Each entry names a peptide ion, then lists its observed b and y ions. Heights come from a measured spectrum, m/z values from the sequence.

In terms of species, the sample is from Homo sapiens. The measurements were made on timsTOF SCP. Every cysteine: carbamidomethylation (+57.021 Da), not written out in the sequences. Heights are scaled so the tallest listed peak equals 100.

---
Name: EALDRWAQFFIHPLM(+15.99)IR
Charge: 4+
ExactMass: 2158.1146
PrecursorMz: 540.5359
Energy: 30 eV
MZ: [435.238, 548.323, 645.375, 659.360, 782.434, 895.518]
intensity: [72, 62, 100, 96, 45, 26]
annotation: ["y3", "y4", "y5", "y10(2+)", "y6", "y7"]

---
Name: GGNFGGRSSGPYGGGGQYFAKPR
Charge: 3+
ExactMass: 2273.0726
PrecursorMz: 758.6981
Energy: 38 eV
MZ: [272.172, 376.162, 400.267, 439.199, 471.304, 483.761, 512.272, 540.783, 569.257, 569.294, 597.768, 618.372, 646.306, 654.789, 699.352, 733.338, 781.436, 814.894, 820.370, 877.391, 921.456, 937.914, 949.966, 966.516, 974.444, 1023.501, 1023.537, 1080.522, 1080.558, 1137.507, 1137.580, 1194.529, 1251.550, 1300.643, 1397.696]
intensity: [73, 81, 64, 86, 58, 70, 33, 85, 92, 16, 70, 72, 72, 26, 84, 69, 59, 38, 66, 91, 59, 58, 100, 71, 52, 66, 41, 39, 60, 17, 35, 14, 39, 6, 44]
annotation: ["y2", "b4", "y3", "b10(2+)", "y4", "y8(2+)", "y9(2+)", "y10(2+)", "b12(2+)", "y11(2+)", "b13(2+)", "y5", "b7", "b15(2+)", "y13(2+)", "b8", "y6", "y16(2+)", "b9", "b10", "y18(2+)", "b20(2+)", "y19(2+)", "y8", "b11", "y20(2+)", "y9", "y21(2+)", "y10", "b12", "y11", "b13", "b14", "y12", "y13"]

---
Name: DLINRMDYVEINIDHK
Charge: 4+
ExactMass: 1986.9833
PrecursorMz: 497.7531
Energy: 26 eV
MZ: [229.118, 399.199, 484.264, 511.242, 512.283, 626.326, 739.410, 868.452, 1021.477]
intensity: [99, 100, 74, 76, 88, 74, 62, 47, 17]
annotation: ["b2", "y3", "y8(2+)", "b8(2+)", "y4", "y5", "y6", "y7", "b8"]

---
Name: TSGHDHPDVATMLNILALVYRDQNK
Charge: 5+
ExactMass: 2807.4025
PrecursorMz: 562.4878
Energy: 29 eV
MZ: [389.214, 424.170, 461.741, 473.704, 509.223, 518.283, 553.801, 559.747, 610.343, 625.267, 635.253, 738.830, 780.449, 795.372, 823.406, 847.333, 922.474, 981.546, 1017.438, 1035.558, 1118.486]
intensity: [39, 81, 71, 60, 52, 38, 80, 100, 81, 56, 49, 54, 51, 61, 40, 30, 29, 5, 32, 26, 11]
annotation: ["y3", "b8(2+)", "y7(2+)", "b9(2+)", "b10(2+)", "y8(2+)", "y9(2+)", "b11(2+)", "y10(2+)", "b12(2+)", "b6", "b14(2+)", "y13(2+)", "b15(2+)", "y6", "b8", "y7", "y17(2+)", "b10", "y8", "b11"]

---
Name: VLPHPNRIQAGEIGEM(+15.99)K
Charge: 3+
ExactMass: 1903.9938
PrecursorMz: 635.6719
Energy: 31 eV
MZ: [294.148, 425.702, 447.271, 480.212, 544.324, 593.296, 656.860, 729.872, 779.360, 798.402, 806.434, 814.468, 846.928]
intensity: [69, 82, 65, 54, 50, 88, 68, 95, 74, 100, 72, 39, 69]
annotation: ["y2", "y8(2+)", "b4", "y4", "b5", "y5", "b12(2+)", "y13(2+)", "y7", "y14(2+)", "b15(2+)", "b7", "y15(2+)"]

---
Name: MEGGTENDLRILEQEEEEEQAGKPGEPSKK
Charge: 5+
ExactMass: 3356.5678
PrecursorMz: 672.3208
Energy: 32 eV
MZ: [318.112, 371.708, 375.133, 459.293, 464.267, 499.785, 552.243, 563.814, 605.224, 608.785, 628.336, 665.327, 729.848, 742.409, 757.378, 821.900, 858.399, 870.504, 927.526, 950.450, 1051.963, 1103.479]
intensity: [19, 75, 37, 63, 74, 52, 50, 96, 57, 71, 6, 100, 72, 63, 90, 61, 42, 38, 14, 65, 45, 34]
annotation: ["b3", "y7(2+)", "b4", "y4", "y9(2+)", "y10(2+)", "b10(2+)", "y11(2+)", "b6", "b11(2+)", "y12(2+)", "b12(2+)", "b13(2+)", "y7", "y14(2+)", "y15(2+)", "b15(2+)", "y8", "y9", "y17(2+)", "b18(2+)", "b10"]

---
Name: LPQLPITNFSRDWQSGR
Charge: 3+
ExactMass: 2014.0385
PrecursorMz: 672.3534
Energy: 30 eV
MZ: [339.203, 452.287, 496.239, 633.310, 782.387, 838.929, 902.958, 904.438, 920.971, 951.484]
intensity: [38, 33, 51, 38, 100, 61, 41, 32, 43, 30]
annotation: ["b3", "b4", "y8(2+)", "y5", "y13(2+)", "y14(2+)", "y15(2+)", "y7", "b16(2+)", "y16(2+)"]